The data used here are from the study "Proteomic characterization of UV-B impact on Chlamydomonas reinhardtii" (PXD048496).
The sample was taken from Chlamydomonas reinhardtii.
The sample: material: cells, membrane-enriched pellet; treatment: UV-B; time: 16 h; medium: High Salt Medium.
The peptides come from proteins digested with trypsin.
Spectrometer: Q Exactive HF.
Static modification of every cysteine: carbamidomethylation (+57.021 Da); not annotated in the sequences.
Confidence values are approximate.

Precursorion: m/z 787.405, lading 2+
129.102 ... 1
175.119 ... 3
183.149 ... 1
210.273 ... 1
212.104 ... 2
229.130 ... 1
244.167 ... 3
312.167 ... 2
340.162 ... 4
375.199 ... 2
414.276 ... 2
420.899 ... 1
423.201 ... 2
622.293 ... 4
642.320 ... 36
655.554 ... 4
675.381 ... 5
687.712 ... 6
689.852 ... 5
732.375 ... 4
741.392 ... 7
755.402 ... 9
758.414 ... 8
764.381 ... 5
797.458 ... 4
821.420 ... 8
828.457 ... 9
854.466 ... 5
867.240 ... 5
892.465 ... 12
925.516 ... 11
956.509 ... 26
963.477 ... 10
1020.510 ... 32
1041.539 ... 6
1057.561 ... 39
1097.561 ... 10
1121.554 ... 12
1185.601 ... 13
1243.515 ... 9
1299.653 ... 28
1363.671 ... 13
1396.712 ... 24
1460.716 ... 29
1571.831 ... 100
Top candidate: IPGGQTGAATVM[Oxidation]VAER
Assignment confidence: very high
PTMs: oxidation on M12; Theoretical neutral mass: 1572.7930 Da; Cleavages seen: 9 of 15; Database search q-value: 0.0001; Protein: Fatty acid photodecarboxylase, chloroplastic (FAP, A8JHB7); Position in protein: 576-591; Species: Chlamydomonas reinhardtii
Identified fragments: y(11)-CH4SO at 1057.561, y(10) at 1020.510, y(15) at 1460.716, y(15)-CH4SO at 1396.712, y(14) at 1363.671, y(8) at 892.465, y(11) at 1121.554, y(9) at 963.477, y(8)-CH4SO at 828.457, precursor-CH4SO^2+ at 755.402, y(7) at 821.420, int. PGGQ at 340.162, y(1) at 175.119, y(3) at 375.199, int. PGG at 212.104, a(2) at 183.149